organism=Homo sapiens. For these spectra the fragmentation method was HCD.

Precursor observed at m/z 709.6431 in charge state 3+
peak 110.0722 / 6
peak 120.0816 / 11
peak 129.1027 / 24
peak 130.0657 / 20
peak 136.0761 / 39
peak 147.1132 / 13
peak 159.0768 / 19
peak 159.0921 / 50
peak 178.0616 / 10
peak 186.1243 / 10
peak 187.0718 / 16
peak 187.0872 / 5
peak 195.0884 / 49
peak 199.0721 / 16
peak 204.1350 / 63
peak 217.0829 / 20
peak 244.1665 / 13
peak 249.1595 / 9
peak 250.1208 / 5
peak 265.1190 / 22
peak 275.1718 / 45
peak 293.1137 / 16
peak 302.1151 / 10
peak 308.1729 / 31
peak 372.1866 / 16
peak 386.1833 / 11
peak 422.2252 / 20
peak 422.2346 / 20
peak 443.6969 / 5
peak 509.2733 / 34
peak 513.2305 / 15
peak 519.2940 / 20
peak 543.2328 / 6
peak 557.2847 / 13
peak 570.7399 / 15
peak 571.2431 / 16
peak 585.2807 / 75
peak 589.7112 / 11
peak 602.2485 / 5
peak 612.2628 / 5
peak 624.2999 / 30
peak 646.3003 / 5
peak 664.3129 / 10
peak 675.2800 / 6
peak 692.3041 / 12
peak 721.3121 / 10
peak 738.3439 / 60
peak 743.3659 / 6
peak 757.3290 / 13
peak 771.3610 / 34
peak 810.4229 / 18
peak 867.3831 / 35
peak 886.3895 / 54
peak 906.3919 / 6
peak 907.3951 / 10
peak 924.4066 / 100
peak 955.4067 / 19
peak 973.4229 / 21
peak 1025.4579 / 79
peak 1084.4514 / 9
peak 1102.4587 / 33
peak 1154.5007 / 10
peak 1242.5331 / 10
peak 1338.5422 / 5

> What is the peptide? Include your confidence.
GHINYWDSETGENDSFAGK
Match probability: 99%

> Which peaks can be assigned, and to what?
147.1132 -> y(1); 204.1350 -> y(2); 275.1718 -> y(3); 509.2733 -> y(5); 624.2999 -> y(6); 738.3439 -> y(7); 867.3831 -> y(8); 924.4066 -> y(9); 1025.4579 -> y(10); 513.2305 -> y(10)++; 1154.5007 -> y(11); 195.0884 -> b(2); 308.1729 -> b(3); 585.2807 -> b(5); 771.3610 -> b(6); 386.1833 -> b(6)++; 886.3895 -> b(7); 443.6969 -> b(7)++; 973.4229 -> b(8); 1102.4587 -> b(9); 129.1027 -> y(1)-H2O; 186.1243 -> y(2)-H2O; 721.3121 -> y(7)-NH3; 906.3919 -> y(9)-H2O; 612.2628 -> y(12)-H2O++; 1338.5422 -> y(13)-H2O; 955.4067 -> b(8)-H2O; 1084.4514 -> b(9)-H2O; 557.2847 -> a(5); 743.3659 -> a(6); 159.0768 -> int. TG; 187.0718 -> int. GE; 199.0721 -> int. SE-H2O; 217.0829 -> int. SE; 302.1151 -> int. WD; 110.0722 -> imm(H); 120.0816 -> imm(F); 136.0761 -> imm(Y); 159.0921 -> imm(W)

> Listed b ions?
b2, b3, b5, b6, b7, b8 and b9.

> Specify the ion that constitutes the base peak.
m/z 924.4066 = y(9); the last 9 residues (GENDSFAGK), charge 1+.